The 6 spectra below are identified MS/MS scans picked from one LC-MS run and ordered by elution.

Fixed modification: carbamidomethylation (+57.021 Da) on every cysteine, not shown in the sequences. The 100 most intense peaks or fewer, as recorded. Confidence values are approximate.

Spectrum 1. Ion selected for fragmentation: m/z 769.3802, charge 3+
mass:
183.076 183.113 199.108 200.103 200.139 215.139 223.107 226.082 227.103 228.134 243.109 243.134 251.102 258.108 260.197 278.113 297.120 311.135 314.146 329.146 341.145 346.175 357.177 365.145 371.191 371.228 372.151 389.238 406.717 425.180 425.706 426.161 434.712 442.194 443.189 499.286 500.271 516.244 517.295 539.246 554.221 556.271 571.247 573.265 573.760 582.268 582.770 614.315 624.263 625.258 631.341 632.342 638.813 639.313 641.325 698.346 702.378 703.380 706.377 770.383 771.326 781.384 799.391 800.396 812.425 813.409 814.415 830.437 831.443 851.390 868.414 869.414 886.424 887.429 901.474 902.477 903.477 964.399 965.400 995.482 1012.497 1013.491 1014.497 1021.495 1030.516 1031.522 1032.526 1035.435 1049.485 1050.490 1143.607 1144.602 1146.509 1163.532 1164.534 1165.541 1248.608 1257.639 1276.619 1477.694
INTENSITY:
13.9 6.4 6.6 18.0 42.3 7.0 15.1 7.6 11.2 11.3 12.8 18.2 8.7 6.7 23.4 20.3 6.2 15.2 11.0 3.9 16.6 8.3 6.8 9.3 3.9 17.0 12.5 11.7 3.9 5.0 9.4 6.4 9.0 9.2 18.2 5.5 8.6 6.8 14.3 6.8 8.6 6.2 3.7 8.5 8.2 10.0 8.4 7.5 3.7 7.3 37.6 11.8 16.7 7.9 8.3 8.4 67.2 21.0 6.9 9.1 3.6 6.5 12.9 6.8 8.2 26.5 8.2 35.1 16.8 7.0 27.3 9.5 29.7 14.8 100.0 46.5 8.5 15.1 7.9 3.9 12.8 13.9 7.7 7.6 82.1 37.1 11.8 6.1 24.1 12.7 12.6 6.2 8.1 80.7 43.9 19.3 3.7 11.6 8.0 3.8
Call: KAPENTGTSYNIEAQANQEIK
Reliability: 0.99
Explained intensity: 90%
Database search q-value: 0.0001
Residues whose order the peaks leave open: K1-A2, P3-T6, I20-K21
Peak identities:
183.113 → b2-NH3
199.108 → internal-PE-CO
200.103 → internal-AQ
200.139 → b2
215.139 → internal-IE-CO
223.107 → internal-SY-CO
227.103 → internal-PE
228.134 → internal-NI
243.109 → internal-NQ
243.134 → internal-IE
251.102 → internal-SY
258.108 → internal-QE
260.197 → y2
278.113 → internal-YN
311.135 → internal-EAQ-H2O
314.146 → internal-QAN
329.146 → internal-EAQ
341.145 → internal-PEN
357.177 → internal-NIE
365.145 → internal-SYN
371.191 → internal-QEI
371.228 → y3-H2O
372.151 → internal-NQE
389.238 → y3
406.717 → y7-H2O 2+
434.712 → b9-H2O 2+
442.194 → internal-PENT
443.189 → internal-ANQE
499.286 → y4-H2O
500.271 → y4-NH3
516.244 → b10-H2O 2+
517.295 → y4
573.265 → b11-H2O 2+
573.760 → b11-NH3 2+
582.268 → b11 2+
582.770 → b11 2+ 13C
614.315 → y5-NH3
631.341 → y5
632.342 → y5 13C
638.813 → b12 2+
639.313 → b12 2+ 13C
641.325 → b6
698.346 → b7
702.378 → y6
703.380 → y6 13C
781.384 → b8-H2O
799.391 → b8
800.396 → b8 13C
812.425 → y7-H2O
813.409 → y7-NH3
814.415 → y7-NH3 13C
830.437 → y7
831.443 → y7 13C
868.414 → b9-H2O
869.414 → b9-H2O 13C
886.424 → b9
887.429 → b9 13C
901.474 → y8
902.477 → y8 13C
903.477 → y8 13C2
1012.497 → y9-H2O
1013.491 → y9-NH3
1014.497 → y9-NH3 13C
1021.495 → a10
1030.516 → y9
1031.522 → y9 13C
1032.526 → y9 13C2
1049.485 → b10
1050.490 → b10 13C
1143.607 → y10
1144.602 → y10 13C
1146.509 → b11-NH3
1163.532 → b11
1164.534 → b11 13C
1165.541 → b11 13C2
1257.639 → y11
1276.619 → b12

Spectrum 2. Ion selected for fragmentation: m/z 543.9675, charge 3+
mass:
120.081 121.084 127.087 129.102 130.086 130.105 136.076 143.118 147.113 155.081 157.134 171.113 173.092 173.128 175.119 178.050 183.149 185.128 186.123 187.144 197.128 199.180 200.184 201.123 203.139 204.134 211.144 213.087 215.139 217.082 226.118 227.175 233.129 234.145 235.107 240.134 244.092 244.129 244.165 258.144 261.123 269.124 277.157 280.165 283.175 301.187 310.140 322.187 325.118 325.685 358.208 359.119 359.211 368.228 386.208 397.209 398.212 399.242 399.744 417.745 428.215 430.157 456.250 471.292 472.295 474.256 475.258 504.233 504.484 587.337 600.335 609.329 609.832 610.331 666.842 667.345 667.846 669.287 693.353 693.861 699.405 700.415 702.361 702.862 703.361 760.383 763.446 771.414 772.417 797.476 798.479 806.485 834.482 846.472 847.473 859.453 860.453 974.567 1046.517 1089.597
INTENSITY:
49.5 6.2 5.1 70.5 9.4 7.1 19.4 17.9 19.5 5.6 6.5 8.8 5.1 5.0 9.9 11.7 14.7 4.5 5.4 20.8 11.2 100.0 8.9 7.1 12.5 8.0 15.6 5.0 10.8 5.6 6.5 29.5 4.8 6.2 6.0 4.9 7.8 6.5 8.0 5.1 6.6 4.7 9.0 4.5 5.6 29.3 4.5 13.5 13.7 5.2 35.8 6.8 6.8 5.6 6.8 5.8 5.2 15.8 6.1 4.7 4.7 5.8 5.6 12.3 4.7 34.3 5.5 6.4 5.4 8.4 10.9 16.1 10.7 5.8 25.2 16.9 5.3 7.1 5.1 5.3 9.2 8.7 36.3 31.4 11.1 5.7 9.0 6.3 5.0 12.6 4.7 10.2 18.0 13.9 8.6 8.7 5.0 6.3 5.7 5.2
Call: LIADGADKFVEIGPGK
Reliability: 0.99
Explained intensity: 55%
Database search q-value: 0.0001
Residues whose order the peaks leave open: G5-A6
Peak identities:
120.081 → F immonium
121.084 → F immonium 13C
129.102 → y1-H2O
130.086 → y1-NH3
130.105 → y1-H2O 13C
147.113 → y1
186.123 → y2-H2O
199.180 → a2
200.184 → a2 13C
204.134 → y2
227.175 → b2
244.092 → internal-ADG
283.175 → y3-H2O
301.187 → y3
358.208 → y4
359.119 → internal-DGAD
359.211 → y4 13C
397.209 → internal-EIGP
471.292 → y5
472.295 → y5 13C
600.335 → y6
609.329 → y12 2+
609.832 → y12 2+ 13C
610.331 → y12 2+ 13C2
666.842 → y13 2+
667.345 → y13 2+ 13C
667.846 → y13 2+ 13C2
693.353 → y14-H2O 2+
693.861 → y14-H2O 2+ 13C
699.405 → y7
702.361 → y14 2+
702.862 → y14 2+ 13C
703.361 → y14 2+ 13C2
846.472 → y8
847.473 → y8 13C
974.567 → y9
1089.597 → y10
Likely interfering peptide: GIERPPLAPLIPTEK [z=3] - b2 171.113, y4 474.256, y5 587.337, b7 763.446, y7 797.476, b8 834.482

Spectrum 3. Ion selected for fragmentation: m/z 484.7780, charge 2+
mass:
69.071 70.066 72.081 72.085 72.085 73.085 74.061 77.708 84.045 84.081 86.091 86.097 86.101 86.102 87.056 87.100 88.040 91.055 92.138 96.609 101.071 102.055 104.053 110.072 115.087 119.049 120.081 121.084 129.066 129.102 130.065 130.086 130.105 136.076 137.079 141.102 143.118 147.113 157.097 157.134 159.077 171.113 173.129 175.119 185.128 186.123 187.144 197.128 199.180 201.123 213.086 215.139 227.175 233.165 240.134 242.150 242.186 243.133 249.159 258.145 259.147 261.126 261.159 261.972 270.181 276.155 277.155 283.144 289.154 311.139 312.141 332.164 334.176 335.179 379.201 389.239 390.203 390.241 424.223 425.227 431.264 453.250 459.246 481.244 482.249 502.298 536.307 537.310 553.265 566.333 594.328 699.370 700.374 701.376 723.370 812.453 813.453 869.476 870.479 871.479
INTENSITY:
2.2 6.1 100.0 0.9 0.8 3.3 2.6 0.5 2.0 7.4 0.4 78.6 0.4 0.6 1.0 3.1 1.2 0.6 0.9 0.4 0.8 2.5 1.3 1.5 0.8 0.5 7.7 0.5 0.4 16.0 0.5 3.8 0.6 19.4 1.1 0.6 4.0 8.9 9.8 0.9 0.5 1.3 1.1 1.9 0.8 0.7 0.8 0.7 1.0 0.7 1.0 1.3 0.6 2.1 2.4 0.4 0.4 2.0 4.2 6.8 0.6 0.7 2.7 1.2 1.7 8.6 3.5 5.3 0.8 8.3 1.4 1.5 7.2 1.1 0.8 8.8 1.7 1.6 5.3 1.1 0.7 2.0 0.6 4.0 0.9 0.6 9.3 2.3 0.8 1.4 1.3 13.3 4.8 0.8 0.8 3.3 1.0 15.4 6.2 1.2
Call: VGIYFLEK
Reliability: 0.99
Explained intensity: 88%
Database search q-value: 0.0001
Residues whose order the peaks leave open: none
Peak identities:
72.081 → V immonium
73.085 → V immonium 13C
84.045 → E-H2O immonium
84.081 → K-NH3 immonium
86.097 → L/I immonium
102.055 → E immonium
120.081 → F immonium
121.084 → F immonium 13C
129.102 → a2
130.086 → y1-NH3
130.105 → a2 13C
136.076 → Y immonium
137.079 → Y immonium 13C
143.118 → internal-GI-CO
147.113 → y1
157.097 → b2
171.113 → internal-GI
215.139 → internal-LE-CO
233.165 → internal-FL-CO
242.186 → a3
243.133 → internal-LE
249.159 → internal-IY-CO
258.145 → y2-H2O
259.147 → y2-H2O 13C
261.159 → internal-FL
270.181 → b3
276.155 → y2
277.155 → internal-IY
283.144 → internal-YF-CO
311.139 → internal-YF
312.141 → internal-YF 13C
334.176 → internal-GIY
335.179 → internal-GIY 13C
389.239 → y3
390.203 → internal-FLE
390.241 → y3 13C
424.223 → internal-IYF
425.227 → internal-IYF 13C
481.244 → internal-GIYF
482.249 → internal-GIYF 13C
536.307 → y4
537.310 → internal-IYFL
553.265 → internal-YFLE
699.370 → y5
700.374 → y5 13C
701.376 → y5 13C2
812.453 → y6
813.453 → y6 13C
869.476 → y7
870.479 → y7 13C
871.479 → y7 13C2

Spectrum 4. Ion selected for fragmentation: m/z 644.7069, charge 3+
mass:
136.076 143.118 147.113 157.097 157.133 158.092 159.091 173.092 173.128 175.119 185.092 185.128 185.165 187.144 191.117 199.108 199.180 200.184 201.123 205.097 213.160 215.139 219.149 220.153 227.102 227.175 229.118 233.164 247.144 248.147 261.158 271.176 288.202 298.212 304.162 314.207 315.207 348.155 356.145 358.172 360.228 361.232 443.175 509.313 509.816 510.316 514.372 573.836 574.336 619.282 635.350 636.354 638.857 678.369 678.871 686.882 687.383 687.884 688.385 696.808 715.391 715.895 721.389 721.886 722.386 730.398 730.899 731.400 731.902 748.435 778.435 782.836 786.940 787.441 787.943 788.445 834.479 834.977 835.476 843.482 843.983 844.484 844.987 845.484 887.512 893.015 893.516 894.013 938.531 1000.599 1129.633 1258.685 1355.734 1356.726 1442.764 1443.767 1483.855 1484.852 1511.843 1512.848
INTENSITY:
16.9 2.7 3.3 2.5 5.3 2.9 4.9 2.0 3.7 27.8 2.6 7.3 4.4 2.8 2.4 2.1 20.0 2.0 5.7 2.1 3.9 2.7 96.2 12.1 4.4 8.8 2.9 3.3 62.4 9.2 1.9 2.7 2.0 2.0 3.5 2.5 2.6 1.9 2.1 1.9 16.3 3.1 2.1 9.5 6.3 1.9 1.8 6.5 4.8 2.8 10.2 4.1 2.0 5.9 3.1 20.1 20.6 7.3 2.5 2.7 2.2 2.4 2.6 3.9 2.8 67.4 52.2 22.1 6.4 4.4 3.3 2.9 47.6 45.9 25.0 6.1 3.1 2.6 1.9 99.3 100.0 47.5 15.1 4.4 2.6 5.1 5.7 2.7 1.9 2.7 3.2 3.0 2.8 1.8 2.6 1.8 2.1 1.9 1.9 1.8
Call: FVLISPEELRIPSYIR
Reliability: 0.99
Explained intensity: 92%
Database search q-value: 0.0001
Residues whose order the peaks leave open: P6-E7, L9-R10, P12-Y14
Peak identities:
136.076 → Y immonium
157.097 → internal-SP-CO
158.092 → y1-NH3
173.128 → internal-IS-CO
175.119 → y1
185.092 → internal-SP
185.165 → internal-VL-CO
199.108 → internal-PE-CO
199.180 → internal-LI-CO
200.184 → internal-LI-CO 13C
201.123 → internal-IS
213.160 → internal-VL
219.149 → a2
220.153 → a2 13C
227.102 → internal-PE
227.175 → internal-LI
247.144 → b2
248.147 → b2 13C
271.176 → y2-NH3
288.202 → y2
314.207 → internal-LIS
348.155 → internal-PSY
356.145 → internal-PEE
360.228 → b3
361.232 → b3 13C
443.175 → internal-SPEE
509.313 → y8 2+
509.816 → y8 2+ 13C
510.316 → y8 2+ 13C2
573.836 → y9 2+
574.336 → y9 2+ 13C
635.350 → y5
636.354 → y5 13C
678.369 → y11-NH3 2+
678.871 → y11-NH3 2+ 13C
686.882 → y11 2+
687.383 → y11 2+ 13C
687.884 → y11 2+ 13C2
688.385 → y11 2+ 13C3
721.389 → y12-H2O 2+
721.886 → y12-NH3 2+
722.386 → y12-NH3 2+ 13C
730.398 → y12 2+
730.899 → y12 2+ 13C
731.400 → y12 2+ 13C2
731.902 → y12 2+ 13C3
748.435 → y6
786.940 → y13 2+
787.441 → y13 2+ 13C
787.943 → y13 2+ 13C2
788.445 → y13 2+ 13C3
834.479 → y14-H2O 2+
834.977 → y14-H2O 2+ 13C
835.476 → y14-H2O 2+ 13C2
843.482 → y14 2+
843.983 → y14 2+ 13C
844.484 → y14 2+ 13C2
844.987 → y14 2+ 13C3
887.512 → y7-NH3
893.015 → y15 2+
893.516 → y15 2+ 13C
894.013 → y15 2+ 13C2
1000.599 → y8-NH3
1129.633 → y9-NH3
1258.685 → y10-NH3
1355.734 → y11-NH3
1356.726 → y11-NH3 13C
1442.764 → y12-NH3
1443.767 → y12-NH3 13C

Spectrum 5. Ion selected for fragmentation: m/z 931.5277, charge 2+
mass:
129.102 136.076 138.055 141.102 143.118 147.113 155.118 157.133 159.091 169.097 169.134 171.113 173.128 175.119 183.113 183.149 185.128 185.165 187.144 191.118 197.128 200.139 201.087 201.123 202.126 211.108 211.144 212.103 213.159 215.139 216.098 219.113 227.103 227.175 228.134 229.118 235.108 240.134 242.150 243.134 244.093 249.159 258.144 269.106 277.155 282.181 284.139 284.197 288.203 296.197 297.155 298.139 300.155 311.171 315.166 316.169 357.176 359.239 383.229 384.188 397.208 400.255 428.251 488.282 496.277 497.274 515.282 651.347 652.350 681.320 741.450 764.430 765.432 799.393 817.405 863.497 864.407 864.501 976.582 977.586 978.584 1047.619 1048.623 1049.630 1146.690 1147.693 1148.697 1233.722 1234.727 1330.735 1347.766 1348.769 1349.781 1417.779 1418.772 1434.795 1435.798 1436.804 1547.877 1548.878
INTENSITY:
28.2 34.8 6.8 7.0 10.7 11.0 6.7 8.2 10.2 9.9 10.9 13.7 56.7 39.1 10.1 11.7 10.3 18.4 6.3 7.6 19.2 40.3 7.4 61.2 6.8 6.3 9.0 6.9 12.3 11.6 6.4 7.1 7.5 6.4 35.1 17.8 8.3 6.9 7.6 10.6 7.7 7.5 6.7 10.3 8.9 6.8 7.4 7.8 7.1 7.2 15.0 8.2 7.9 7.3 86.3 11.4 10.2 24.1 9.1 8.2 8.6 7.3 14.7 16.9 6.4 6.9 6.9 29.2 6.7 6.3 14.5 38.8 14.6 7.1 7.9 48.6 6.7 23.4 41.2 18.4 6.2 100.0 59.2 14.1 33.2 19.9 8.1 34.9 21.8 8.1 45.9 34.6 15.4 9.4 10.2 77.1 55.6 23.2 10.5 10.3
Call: SLNLSNSVAIVLYEALR
Reliability: 0.99
Explained intensity: 79%
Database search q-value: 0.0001
Residues whose order the peaks leave open: S1-L2
Peak identities:
136.076 → Y immonium
143.118 → internal-VA-CO
157.133 → internal-AI-CO
171.113 → internal-VA
173.128 → a2
175.119 → y1
183.113 → b2-H2O
185.128 → internal-AI
185.165 → internal-IV-CO
200.139 → internal-LN-CO
201.087 → internal-EA
201.123 → b2
202.126 → b2 13C
213.159 → internal-IV
228.134 → internal-LN
240.134 → internal-SVA-H2O
249.159 → internal-LY-CO
258.144 → internal-SVA
277.155 → internal-LY
284.197 → internal-VAI
288.203 → y2
297.155 → b3-H2O
298.139 → b3-NH3
315.166 → b3
316.169 → b3 13C
359.239 → y3
400.255 → a4
428.251 → b4
488.282 → y4
497.274 → b5-H2O
515.282 → b5
651.347 → y5
652.350 → y5 13C
764.430 → y6
765.432 → y6 13C
863.497 → y7
864.501 → y7 13C
976.582 → y8
977.586 → y8 13C
978.584 → y8 13C2
1047.619 → y9
1048.623 → y9 13C
1049.630 → y9 13C2
1146.690 → y10
1147.693 → y10 13C
1148.697 → y10 13C2
1233.722 → y11
1234.727 → y11 13C
1330.735 → y12-NH3
1347.766 → y12
1348.769 → y12 13C
1349.781 → y12 13C2
1417.779 → y13-NH3
1418.772 → y13-NH3 13C
1434.795 → y13
1435.798 → y13 13C
1436.804 → y13 13C2
1547.877 → y14
1548.878 → y14 13C

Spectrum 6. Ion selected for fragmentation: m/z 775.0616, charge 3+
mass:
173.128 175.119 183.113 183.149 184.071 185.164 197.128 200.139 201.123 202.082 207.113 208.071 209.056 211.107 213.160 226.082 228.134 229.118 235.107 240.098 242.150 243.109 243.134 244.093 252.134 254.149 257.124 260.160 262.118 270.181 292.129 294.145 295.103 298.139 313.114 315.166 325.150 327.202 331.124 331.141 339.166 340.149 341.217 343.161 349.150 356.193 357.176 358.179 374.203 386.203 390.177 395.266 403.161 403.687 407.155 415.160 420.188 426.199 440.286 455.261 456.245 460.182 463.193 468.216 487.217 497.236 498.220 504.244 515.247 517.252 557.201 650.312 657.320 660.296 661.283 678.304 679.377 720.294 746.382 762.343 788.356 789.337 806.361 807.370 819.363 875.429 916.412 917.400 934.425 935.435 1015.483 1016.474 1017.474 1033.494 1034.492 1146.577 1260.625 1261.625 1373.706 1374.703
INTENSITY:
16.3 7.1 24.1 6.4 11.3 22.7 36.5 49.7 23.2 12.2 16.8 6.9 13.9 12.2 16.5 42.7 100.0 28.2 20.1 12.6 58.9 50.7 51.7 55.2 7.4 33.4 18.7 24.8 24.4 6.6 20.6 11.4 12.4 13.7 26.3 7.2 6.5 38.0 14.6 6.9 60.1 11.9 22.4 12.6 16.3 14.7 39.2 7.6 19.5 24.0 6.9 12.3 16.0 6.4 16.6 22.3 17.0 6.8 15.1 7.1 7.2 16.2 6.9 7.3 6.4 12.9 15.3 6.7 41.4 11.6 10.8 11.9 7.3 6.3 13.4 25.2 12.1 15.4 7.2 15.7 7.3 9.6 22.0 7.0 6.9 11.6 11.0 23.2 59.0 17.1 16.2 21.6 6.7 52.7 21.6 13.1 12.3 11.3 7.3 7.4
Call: ASLNEYQQVINLVENSFNQI
Reliability: 0.99
Explained intensity: 50%
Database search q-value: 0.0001
Residues whose order the peaks leave open: A1-N4, V13-F17, Q19-I20
Peak identities:
242.150 → y2-H2O
243.134 → y2-NH3
254.149 → b3-H2O
260.160 → y2
313.114 → internal-ENS-H2O
315.166 → internal-SLN
325.150 → internal-VEN-H2O
327.202 → internal-VIN
331.124 → internal-ENS
331.141 → internal-NSF-H2O
341.217 → internal-QVI
343.161 → internal-VEN
349.150 → internal-NSF
356.193 → y3-H2O
357.176 → y3-NH3
358.179 → y3-NH3 13C
374.203 → y3
386.203 → b4
390.177 → internal-FNQ
407.155 → internal-NEY
420.188 → internal-YQQ
440.286 → internal-VINL
455.261 → internal-QVIN
456.245 → internal-NLVE
463.193 → internal-NSFN
497.236 → b5-H2O
498.220 → b5-NH3
504.244 → y4-NH3
515.247 → b5
650.312 → a6
660.296 → b6-H2O
661.283 → b6-NH3
678.304 → b6
788.356 → b7-H2O
789.337 → b7-NH3
806.361 → b7
807.370 → b7 13C
916.412 → b8-H2O
917.400 → b8-NH3
934.425 → b8
935.435 → b8 13C
1015.483 → b9-H2O
1016.474 → b9-NH3
1017.474 → b9-NH3 13C
1033.494 → b9
1034.492 → b9 13C
1146.577 → b10
1260.625 → b11
1261.625 → b11 13C
1373.706 → b12
1374.703 → b12 13C

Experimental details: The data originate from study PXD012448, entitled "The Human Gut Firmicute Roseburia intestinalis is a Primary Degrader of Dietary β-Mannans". Sample source (organism): Roseburia intestinalis L1-82. The study asks how the gut Firmicute Roseburia intestinalis degrades dietary β-mannans. Cultures grown on YCFA with glucose or acetylated galactoglucomannan (AcGGM) as sole carbon source were compared by label-free proteomics of gel-fractionated proteins. Recorded for this sample: strain: L1-82; genome: PRJNA30005; medium: YCFA with 0.5% glucose; time: mid-exponential phase. The sample was digested using trypsin. Instrument: Q Exactive, HCD.